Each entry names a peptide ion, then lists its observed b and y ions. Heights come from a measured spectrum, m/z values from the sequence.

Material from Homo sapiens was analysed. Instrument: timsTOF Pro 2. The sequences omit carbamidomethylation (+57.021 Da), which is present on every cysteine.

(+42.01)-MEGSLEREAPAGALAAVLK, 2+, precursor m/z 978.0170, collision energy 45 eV
[1045.462 100] (b9)
[689.281 93] (b6)
[359.265 87] (y3)
[501.340 65] (y5)
[974.425 42] (b8)
[1596.769 9] (b16)

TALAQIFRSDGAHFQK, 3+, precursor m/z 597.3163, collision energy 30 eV
[809.428 100] (y14²⁺)
[752.886 61] (y13²⁺)
[717.368 51] (y12²⁺)
[653.339 35] (y11²⁺)
[844.947 23] (y15²⁺)
[523.262 23] (y9²⁺)
[401.696 18] (y7²⁺)
[684.855 16] (b13²⁺)
[687.357 14] (y6)
[451.266 13] (b8²⁺)
[286.176 13] (b3)
[559.299 12] (y4)
[357.213 12] (b4)
[344.182 11] (y6²⁺)
[552.296 10] (b10²⁺)
[422.240 10] (y3)
[1192.586 9] (y10)
[485.272 8] (b5)
[745.424 7] (b7)
[802.384 7] (y7)
[1305.670 6] (y11)
[901.525 5] (b8)
[889.416 4] (y8)
[596.797 3] (y10²⁺)

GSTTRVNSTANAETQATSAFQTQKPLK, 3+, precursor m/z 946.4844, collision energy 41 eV
[485.345 100] (y4)
[660.370 92] (y12²⁺)
[1346.170 89] (b26²⁺)
[357.250 86] (y3)
[842.509 56] (y7)
[1241.102 53] (b24²⁺)
[1248.695 43] (y11)
[1060.615 41] (y9)
[1319.732 40] (y12)
[1447.790 39] (y13)
[1390.656 9] (b14)
[1390.712 8] (y26²⁺)

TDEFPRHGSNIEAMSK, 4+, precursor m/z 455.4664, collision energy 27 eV
[514.233 100] (b9²⁺)
[436.222 81] (y4)
[627.797 57] (b11²⁺)
[346.124 55] (b3)
[571.255 49] (b10²⁺)
[493.193 47] (b4)
[565.265 45] (y5)
[1141.502 40] (b10)
[217.082 38] (b2)
[883.406 36] (b7)
[470.717 5] (b8²⁺)

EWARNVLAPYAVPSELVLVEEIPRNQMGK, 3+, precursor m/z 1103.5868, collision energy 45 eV
[1055.072 100] (y19²⁺)
[636.330 98] (b11²⁺)
[948.504 92] (b17²⁺)
[1119.102 80] (b20²⁺)
[943.514 63] (y8)
[1183.623 55] (b21²⁺)
[1072.557 51] (y9)
[1370.722 47] (b12)
[756.379 45] (b6)
[940.500 39] (b8)
[921.493 14] (y16²⁺)